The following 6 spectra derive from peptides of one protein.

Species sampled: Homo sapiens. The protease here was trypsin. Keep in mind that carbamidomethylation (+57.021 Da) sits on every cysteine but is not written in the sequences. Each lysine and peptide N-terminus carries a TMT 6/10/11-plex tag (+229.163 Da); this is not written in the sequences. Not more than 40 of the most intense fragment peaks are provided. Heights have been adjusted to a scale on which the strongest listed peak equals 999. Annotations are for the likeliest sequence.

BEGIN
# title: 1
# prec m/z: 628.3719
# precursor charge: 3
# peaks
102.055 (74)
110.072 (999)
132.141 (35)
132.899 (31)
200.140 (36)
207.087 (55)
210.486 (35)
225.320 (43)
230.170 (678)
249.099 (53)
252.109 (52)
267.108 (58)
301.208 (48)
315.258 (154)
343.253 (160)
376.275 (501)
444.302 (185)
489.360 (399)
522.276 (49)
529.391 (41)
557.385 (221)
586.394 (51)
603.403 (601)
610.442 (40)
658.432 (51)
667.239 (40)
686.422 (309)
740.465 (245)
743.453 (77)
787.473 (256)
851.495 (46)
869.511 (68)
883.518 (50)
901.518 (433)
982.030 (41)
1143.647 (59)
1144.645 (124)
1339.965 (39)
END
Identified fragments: 376.275 = y1 | 489.360 = y2 | 603.403 = y3 | 740.465 = y4 | 869.511 = y5 | 343.253 = b1 | 444.302 = b2 | 557.385 = b3 | 686.422 = b4 | 787.473 = b5 | 901.518 = b6 | 1143.647 = b8 | 851.495 = y5-H2O | 315.258 = a1 | 529.391 = a3 | 658.432 = a4 | 249.099 = internal EH-H2O | 252.109 = internal HN | 267.108 = internal EH | 102.055 = imm. E | 110.072 = imm. H | 230.170 = whole tag
Assignment: ITLETNIEHNLK [99%]

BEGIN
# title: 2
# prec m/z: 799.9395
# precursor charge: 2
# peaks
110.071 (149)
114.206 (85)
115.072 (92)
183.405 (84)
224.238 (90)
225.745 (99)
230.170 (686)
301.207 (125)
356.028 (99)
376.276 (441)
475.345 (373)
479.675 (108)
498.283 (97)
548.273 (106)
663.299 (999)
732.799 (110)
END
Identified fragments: 376.276 = y1 | 475.345 = y2 | 301.207 = b1 | 548.273 = b3 | 663.299 = b4 | 110.071 = imm. H | 230.170 = whole tag
Assignment: ASCDHPNIVK [99%]

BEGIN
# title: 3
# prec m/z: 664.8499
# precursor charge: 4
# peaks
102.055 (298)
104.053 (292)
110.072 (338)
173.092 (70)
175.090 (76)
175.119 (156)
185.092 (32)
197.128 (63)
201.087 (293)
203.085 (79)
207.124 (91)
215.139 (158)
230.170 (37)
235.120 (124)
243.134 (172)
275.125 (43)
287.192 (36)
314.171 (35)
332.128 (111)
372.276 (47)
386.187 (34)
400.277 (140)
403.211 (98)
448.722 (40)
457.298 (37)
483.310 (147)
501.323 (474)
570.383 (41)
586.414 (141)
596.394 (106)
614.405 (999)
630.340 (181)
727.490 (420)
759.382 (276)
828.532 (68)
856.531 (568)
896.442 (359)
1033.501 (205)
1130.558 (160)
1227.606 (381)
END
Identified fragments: 175.119 = y1 | 403.211 = y3 | 630.340 = y5 | 759.382 = y6 | 896.442 = y7 | 448.722 = y7²⁺ | 1033.501 = y8 | 1130.558 = y9 | 1227.606 = y10 | 287.192 = b1 | 400.277 = b2 | 501.323 = b3 | 614.405 = b4 | 727.490 = b5 | 856.531 = b6 | 386.187 = y3-NH3 | 483.310 = b3-H2O | 596.394 = b4-H2O | 372.276 = a2 | 586.414 = a4 | 173.092 = internal AE-CO | 175.090 = internal MA-CO | 197.128 = internal IT-H2O | 201.087 = internal AE | 203.085 = internal MA | 207.124 = internal PH-CO | 215.139 = internal IT | 235.120 = internal PH | 243.134 = internal IE | 275.125 = internal HH | 314.171 = internal AEI | 332.128 = internal EMA | 102.055 = imm. E | 104.053 = imm. M | 110.072 = imm. H | 230.170 = whole tag
Assignment: GITLIEMAEIEPPHHELNPMR [99%]

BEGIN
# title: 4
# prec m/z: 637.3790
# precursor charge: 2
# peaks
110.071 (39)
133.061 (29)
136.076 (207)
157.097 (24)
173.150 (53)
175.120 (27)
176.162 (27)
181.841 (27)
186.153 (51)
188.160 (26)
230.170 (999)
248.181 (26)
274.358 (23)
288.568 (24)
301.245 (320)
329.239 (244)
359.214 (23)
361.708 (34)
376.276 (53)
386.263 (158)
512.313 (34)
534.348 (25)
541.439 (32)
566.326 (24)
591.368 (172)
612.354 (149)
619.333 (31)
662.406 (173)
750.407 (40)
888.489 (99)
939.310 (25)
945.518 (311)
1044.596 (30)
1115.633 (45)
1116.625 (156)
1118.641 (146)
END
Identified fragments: 376.276 = y1 | 534.348 = y3 | 591.368 = y4 | 662.406 = y5 | 888.489 = y7 | 945.518 = y8 | 329.239 = b1 | 386.263 = b2 | 612.354 = b4 | 301.245 = a1 | 230.170 = whole tag
Assignment: VGPEAGGTK [99%]

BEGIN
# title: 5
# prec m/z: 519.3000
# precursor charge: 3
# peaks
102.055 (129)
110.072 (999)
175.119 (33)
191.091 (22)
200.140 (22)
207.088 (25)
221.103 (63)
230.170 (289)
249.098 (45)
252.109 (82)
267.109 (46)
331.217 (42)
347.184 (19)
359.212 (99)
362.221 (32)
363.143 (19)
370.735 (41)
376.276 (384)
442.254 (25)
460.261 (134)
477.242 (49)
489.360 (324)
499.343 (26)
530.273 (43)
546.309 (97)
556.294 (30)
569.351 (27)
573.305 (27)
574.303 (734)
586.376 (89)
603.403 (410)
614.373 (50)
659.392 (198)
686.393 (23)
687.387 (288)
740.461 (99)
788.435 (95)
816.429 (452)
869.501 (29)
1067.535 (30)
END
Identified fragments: 376.276 = y1 | 489.360 = y2 | 603.403 = y3 | 740.461 = y4 | 370.735 = y4²⁺ | 869.501 = y5 | 359.212 = b1 | 460.261 = b2 | 574.303 = b3 | 687.387 = b4 | 816.429 = b5 | 1067.535 = b7 | 586.376 = y3-NH3 | 362.221 = y4-NH3²⁺ | 442.254 = b2-H2O | 556.294 = b3-H2O | 331.217 = a1 | 546.309 = a3 | 659.392 = a4 | 788.435 = a5 | 249.098 = internal EH-H2O | 252.109 = internal HN | 267.109 = internal EH | 102.055 = imm. E | 110.072 = imm. H | 230.170 = whole tag
Assignment: ETNIEHNLK [99%]

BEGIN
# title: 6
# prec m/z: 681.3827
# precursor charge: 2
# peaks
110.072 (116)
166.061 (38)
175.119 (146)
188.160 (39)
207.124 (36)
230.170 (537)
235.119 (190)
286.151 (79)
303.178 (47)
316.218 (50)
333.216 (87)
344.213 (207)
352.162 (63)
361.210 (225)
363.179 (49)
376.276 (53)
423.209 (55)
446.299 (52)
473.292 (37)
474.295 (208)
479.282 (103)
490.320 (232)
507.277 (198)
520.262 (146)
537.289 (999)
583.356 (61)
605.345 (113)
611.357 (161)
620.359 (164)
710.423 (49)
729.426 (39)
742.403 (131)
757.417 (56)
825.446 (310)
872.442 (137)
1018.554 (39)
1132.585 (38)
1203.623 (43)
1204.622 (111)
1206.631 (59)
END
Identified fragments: 376.276 = y1 | 490.320 = y2 | 605.345 = y3 | 742.403 = y4 | 1018.554 = y6 | 344.213 = b1 | 507.277 = b2 | 620.359 = b3 | 757.417 = b4 | 872.442 = b5 | 473.292 = y2-NH3 | 316.218 = a1 | 479.282 = a2 | 729.426 = a4 | 110.072 = imm. H | 230.170 = whole tag
Assignment: NYLHDNK [99%]

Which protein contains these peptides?
STE20-like serine/threonine-protein kinase (SLK, Q9H2G2).

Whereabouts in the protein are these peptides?
ASCDHPNIVK (84-93), NYLHDNK (144-150), GITLIEMAEIEPPHHELNPMR (222-242), ITLETNIEHNLK (457-468), ETNIEHNLK (460-468), VGPEAGGTK (590-598).

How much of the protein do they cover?
The sequence coverage is 59 of 1235 residues, equal to 5%.